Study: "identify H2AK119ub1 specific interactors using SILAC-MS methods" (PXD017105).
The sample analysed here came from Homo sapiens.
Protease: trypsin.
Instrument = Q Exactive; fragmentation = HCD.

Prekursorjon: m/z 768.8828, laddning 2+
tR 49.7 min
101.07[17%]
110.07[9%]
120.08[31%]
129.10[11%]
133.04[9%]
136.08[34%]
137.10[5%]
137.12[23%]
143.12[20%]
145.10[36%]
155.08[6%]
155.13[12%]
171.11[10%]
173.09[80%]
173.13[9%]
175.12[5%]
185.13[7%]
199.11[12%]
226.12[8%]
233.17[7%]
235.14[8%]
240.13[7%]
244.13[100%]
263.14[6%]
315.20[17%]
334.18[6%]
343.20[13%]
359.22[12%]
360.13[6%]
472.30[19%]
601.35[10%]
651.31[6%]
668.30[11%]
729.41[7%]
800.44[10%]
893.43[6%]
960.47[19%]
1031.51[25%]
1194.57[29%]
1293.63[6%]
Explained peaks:
ion	m/z
y1+ +K[Label:13C(6)15N(2)]	155.13
y3+ +GF	359.22
y4+ +L	472.30
y5+ +E	601.35
y6+ +Q	729.41
y7+ +A	800.44
y8+ +C[Carbamidomethyl]	960.47
y9+ +A	1031.51
y10+ +Y	1194.57
y11+ +V	1293.63
b2+ +TA	173.09
b3+ +A	244.13
b4+ +V	343.20
y1-H2O+	137.12
b2-H2O+	155.08
b3-H2O+	226.12
a2+	145.10
a4+	315.20
internal-AV-CO	143.12
internal-AV	171.11
internal-VY-CO	235.14
internal-VY	263.14
internal-AVY	334.18
internal-C[Carbamidomethyl]AQ	360.13
imm(Q)	101.07
imm(F)	120.08
imm(C(cam))	133.04
imm(Y)	136.08
Sequence: TAAVYAC[Carbamidomethyl]AQELGFK[Label:13C(6)15N(2)]
Estimated confidence: 99%
Molecular formula: C62[13C]6H105N15[15N]2O21S
Calculated monoisotopic mass: 1535.7534 Da
Error: -1.5 ppm
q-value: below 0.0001
From protein: ATPase family AAA domain-containing protein 5 (ATAD5, Q96QE3)
Location: 1139-1152
Precursor neutral mass: 1535.751 Da
Residues the ladder does not order: T1-A2, G12-F13